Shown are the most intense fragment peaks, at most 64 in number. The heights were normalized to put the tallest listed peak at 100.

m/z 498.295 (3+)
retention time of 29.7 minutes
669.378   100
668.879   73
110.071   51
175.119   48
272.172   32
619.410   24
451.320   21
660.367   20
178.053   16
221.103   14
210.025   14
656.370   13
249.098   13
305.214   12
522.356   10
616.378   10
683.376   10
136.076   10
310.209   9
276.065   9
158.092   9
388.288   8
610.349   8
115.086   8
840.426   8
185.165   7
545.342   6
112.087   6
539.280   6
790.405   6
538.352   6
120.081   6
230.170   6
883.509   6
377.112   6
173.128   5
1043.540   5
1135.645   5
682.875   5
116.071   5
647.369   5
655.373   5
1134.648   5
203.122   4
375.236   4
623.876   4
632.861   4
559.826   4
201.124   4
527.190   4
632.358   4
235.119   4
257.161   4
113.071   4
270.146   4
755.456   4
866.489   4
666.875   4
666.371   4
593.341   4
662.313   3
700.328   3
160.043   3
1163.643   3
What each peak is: 175.119 [y(1)]; 375.236 [y(3)]; 545.342 [y(5)]; 616.378 [y(6)]; 593.341 [b(2)]; 559.826 [b(7)^2+]; 610.349 [b(8)^2+]; 158.092 [y(1)-17]; 257.161 [y(2)-17]; 755.456 [y(7)-17]; 883.509 [y(8)-17]; 1043.540 [y(9)-17]; 112.087 [R-17 immonium]; 305.214 [cleaved tag]
Peptide: K(+304.21)C(+57.02)QRAGITVR
ID confidence: 0.60
Not ruled out: (+304.21)-KC(+57.02)QRAGITVR 0.30
Precursor neutral mass: 1491.863 Da

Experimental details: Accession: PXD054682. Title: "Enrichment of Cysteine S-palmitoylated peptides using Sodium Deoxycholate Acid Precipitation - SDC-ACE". Organisms in this study: Acyrthosiphon pisum and Mus musculus. The protein sample was treated with trypsin for digestion. Ion dissociation was performed by HCD.